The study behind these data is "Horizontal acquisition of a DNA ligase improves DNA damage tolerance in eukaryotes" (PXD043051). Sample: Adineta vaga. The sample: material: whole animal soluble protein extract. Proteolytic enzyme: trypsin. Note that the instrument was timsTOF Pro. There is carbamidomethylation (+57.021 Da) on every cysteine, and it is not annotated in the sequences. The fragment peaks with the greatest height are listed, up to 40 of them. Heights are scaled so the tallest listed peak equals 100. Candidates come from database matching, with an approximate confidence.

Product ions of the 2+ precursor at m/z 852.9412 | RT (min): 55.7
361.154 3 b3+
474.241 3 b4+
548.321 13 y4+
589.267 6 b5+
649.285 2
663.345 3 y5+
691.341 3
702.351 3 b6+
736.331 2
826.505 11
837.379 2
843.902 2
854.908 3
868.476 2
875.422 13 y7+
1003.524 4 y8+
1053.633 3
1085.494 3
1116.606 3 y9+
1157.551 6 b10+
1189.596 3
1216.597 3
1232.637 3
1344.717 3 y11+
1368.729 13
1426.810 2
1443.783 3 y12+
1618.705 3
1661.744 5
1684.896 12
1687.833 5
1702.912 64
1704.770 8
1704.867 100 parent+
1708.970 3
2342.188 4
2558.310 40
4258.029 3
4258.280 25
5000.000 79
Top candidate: CTVIDIKPDDPYLR
Assignment confidence: strong, 90%
Mods: only the fixed ones | Formula: C75H121N19O24S | Monoisotopic mass: 1703.8553 Da | Error: +7.4 ppm | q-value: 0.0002 | Measured neutral mass: 1703.868 Da